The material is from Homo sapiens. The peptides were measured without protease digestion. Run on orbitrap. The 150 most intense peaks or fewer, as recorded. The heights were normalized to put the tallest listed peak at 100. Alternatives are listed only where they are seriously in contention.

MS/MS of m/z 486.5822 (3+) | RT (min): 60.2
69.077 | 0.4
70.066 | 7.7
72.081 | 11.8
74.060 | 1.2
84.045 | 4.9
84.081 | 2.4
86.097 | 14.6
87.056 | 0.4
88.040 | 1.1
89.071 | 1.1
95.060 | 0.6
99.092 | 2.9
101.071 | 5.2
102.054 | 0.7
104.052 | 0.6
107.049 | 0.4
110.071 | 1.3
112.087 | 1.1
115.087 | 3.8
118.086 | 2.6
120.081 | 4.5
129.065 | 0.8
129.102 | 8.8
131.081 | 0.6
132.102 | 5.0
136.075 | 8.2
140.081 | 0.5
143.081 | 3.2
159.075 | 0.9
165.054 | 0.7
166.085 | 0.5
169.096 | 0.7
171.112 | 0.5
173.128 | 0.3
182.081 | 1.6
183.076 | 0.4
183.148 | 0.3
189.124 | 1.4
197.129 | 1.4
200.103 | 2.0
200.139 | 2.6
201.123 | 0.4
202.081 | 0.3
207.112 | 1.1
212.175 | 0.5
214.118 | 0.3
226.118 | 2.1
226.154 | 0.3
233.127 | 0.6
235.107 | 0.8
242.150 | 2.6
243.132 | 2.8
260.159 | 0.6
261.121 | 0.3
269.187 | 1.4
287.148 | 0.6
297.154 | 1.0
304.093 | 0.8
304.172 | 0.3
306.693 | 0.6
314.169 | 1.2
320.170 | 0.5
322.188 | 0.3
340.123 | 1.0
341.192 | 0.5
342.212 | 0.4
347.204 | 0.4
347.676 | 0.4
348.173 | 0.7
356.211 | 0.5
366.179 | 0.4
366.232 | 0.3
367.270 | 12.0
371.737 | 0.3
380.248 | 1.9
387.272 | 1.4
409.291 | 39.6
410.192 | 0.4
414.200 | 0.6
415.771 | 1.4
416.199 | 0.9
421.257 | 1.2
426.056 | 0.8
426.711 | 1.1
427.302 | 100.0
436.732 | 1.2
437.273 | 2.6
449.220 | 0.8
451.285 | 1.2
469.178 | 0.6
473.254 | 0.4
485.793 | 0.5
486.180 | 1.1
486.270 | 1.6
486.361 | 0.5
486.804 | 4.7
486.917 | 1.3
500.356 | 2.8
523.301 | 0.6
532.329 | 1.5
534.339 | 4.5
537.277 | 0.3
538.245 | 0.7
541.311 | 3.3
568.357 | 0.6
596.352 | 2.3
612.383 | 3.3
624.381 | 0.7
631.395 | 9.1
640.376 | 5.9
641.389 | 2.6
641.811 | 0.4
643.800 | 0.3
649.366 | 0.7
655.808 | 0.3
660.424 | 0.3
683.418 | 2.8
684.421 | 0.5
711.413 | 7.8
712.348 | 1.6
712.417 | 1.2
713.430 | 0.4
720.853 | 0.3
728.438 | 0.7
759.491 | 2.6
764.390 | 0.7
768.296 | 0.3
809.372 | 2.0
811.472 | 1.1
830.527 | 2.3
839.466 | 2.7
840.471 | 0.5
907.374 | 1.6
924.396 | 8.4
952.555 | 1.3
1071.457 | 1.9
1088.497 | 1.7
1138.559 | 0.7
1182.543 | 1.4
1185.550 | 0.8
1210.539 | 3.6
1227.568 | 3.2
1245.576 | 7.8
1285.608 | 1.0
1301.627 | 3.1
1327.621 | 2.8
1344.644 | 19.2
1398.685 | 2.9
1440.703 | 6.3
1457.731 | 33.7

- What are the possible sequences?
  RYMSRDDFRVL (confidence 99%)

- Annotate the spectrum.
  y1 at 132.102, y3 at 387.272, y4 at 534.339, y5 at 649.366, y6 at 764.390, y9 at 1138.559, y10 at 1301.627, b2 at 320.170, b4 at 538.245, b5^2 at 347.676, b6 at 809.372, b7 at 924.396, b8 at 1071.457, b9 at 1227.568, b7-17 at 907.374, b9-17 at 1210.539, precursor at 1457.731, imm(V) at 72.081, imm(L/I) at 86.097, imm(D) at 88.040, imm(M) at 104.052, imm(R-17) at 112.087, imm(F) at 120.081, imm(Y) at 136.075
Probable second peptide in the scan: AAAKMLLRV/2 at m/z 486.81, with y1 at 118.086, b2 at 143.081, b3 at 214.118, b4 at 342.212, b5 at 473.254, y4 at 500.356, y5 at 631.395, y6 at 759.491, y7 at 830.527